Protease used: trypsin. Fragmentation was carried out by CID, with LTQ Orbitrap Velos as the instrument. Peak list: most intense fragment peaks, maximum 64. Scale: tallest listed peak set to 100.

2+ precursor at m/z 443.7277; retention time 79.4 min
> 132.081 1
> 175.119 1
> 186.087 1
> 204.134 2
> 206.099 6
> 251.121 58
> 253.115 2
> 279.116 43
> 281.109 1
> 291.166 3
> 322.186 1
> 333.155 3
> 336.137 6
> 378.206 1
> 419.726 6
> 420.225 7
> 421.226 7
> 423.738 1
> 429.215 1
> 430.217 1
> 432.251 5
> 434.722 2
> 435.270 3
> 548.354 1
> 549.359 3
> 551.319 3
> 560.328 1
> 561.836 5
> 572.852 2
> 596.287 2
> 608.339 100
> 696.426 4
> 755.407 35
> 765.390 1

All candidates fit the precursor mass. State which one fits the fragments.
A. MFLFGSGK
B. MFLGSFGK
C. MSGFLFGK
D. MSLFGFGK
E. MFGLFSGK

The answer is MFGLFSGK, option E.

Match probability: 99%
Fragment assignments: 204.13: y2, 251.12: a2, 279.12: b2, 291.17: y3, 336.14: b3, 378.21: y7(2+), 420.23: y4-H2O, 434.72: precursor-H2O(2+), 551.32: y5, 596.29: b5, 608.34: y6, 755.41: y7